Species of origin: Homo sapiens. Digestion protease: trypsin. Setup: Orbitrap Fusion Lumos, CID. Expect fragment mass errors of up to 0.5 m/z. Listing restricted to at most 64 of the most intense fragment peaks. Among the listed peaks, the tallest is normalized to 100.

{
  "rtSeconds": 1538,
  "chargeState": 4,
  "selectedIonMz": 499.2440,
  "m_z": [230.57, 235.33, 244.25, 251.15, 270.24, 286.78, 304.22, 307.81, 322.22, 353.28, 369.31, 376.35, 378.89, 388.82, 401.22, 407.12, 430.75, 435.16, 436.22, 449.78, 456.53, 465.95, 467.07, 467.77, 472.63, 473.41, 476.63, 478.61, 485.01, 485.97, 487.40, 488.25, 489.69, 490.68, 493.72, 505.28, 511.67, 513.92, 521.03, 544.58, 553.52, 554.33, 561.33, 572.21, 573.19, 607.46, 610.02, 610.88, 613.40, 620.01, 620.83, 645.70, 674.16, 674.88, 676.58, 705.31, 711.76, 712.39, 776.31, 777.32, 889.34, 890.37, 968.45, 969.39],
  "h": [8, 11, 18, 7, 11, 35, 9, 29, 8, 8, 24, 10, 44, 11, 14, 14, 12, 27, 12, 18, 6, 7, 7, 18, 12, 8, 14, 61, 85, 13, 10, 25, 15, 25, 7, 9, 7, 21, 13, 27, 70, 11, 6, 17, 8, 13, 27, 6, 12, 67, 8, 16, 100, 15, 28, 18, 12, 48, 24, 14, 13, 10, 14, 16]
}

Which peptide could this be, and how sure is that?
* (+229.16)-GNSC(+57.02)GAIHPDIAHMER - 99%

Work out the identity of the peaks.
y2 = 304.22, y3 = 435.16, y4 = 572.21, y4^2 = 286.78, y5^2 = 322.22, y6^2 = 378.89, y8 = 968.45, y8^2 = 485.01, y9^2 = 553.52, y10^2 = 610.02, y12^2 = 674.16, b2 = 401.22, b3 = 488.25, b5 = 705.31, b6 = 776.31, b7 = 889.34, b8^2 = 513.92, b10^2 = 620.01, b11^2 = 676.58, b12^2 = 711.76, y4 13C = 573.19, b6 13C = 777.32

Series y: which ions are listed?
y2, y3, y4, y5, y6, y8, y9, y10 and y12.